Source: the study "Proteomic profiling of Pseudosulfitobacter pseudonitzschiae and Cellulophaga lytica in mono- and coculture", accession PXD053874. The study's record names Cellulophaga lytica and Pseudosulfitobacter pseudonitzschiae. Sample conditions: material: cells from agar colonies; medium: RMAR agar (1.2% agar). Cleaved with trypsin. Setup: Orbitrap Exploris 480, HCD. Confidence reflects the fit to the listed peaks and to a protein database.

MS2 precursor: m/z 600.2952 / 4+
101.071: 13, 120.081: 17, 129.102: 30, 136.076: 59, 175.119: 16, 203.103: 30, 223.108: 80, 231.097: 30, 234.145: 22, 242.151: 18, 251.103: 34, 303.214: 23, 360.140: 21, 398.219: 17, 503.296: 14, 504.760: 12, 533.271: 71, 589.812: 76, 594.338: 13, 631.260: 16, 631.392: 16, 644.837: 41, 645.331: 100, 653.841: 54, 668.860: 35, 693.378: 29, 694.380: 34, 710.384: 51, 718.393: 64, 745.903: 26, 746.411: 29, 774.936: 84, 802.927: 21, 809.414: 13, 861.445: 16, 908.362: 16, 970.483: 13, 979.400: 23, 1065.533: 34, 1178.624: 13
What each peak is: immonium Q (101.071), immonium F (120.081), immonium Y (136.076), y1 (175.119), a2 (203.103), b2 (231.097), int(LQ) (242.151), y2 (303.214), b3 (360.140), y4 (503.296), y8++ (504.760), y9++ (533.271), y10++ (589.812), b6 (631.260), y5 (631.392), y11-H2O++ (644.837), y11-NH3++ (645.331), y11++ (653.841), y12++ (710.384), y13++ (745.903), y6 (746.411), y14++ (802.927), y7 (861.445), b8 (908.362), y17++ (970.483), b9 (979.400), y9 (1065.533), y10 (1178.624)
Top candidate: TEEVDGYNALQLGFDDKAEKR - near certain, 99%
Mods: none
Chemical formula: C103H160N28O38
Precursor error: +2.9 ppm
Intensity explained: 66%
Bond coverage: 17 of 20
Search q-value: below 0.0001
From protein: Large ribosomal subunit protein uL3 (rplC, F0REZ2)
Protein positions: 39-59
Precursor neutral mass: 2397.152 Da
Residues the ladder does not order: T1-E2, D5-G6, A18-E19